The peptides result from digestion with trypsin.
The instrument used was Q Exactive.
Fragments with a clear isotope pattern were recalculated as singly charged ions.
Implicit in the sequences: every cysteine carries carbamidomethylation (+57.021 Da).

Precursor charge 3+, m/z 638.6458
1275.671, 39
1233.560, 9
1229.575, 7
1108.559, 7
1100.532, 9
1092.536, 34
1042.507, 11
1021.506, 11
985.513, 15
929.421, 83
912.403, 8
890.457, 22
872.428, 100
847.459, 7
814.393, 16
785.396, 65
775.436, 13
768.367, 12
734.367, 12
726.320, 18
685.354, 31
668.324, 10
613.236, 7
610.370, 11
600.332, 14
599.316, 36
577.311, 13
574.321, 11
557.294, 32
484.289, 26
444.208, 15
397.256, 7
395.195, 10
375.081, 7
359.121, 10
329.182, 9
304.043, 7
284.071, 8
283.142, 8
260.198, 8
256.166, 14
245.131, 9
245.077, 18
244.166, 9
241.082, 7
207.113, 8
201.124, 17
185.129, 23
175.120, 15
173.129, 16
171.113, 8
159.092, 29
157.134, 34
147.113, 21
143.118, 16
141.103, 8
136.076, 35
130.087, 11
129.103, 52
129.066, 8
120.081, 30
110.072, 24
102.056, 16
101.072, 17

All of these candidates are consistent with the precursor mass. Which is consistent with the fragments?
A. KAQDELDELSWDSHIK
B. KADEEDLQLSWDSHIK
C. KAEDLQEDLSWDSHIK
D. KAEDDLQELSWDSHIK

The peptide is KAEDLQEDLSWDSHIK (C).

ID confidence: confident
Ion assignments: immonium Q at 101.07; immonium E at 102.06; immonium H at 110.07; y1-H2O at 129.10; y1-NH3 at 130.09; y1 at 147.11; immonium W at 159.09; int LS-CO at 173.13; int LS at 201.12; int ED at 245.08; y2 at 260.20; b3 at 329.18; y3 at 397.26; b4 at 444.21; y4 at 484.29; b5 at 557.29; y5 at 599.32; b6-NH3 at 668.32; b6 at 685.35; y6-NH3 at 768.37; y6 at 785.40; b7 at 814.39; y7 at 872.43; b8-NH3 at 912.40; b8 at 929.42; y8 at 985.51; b9 at 1042.51; y9 at 1100.53; y10 at 1229.58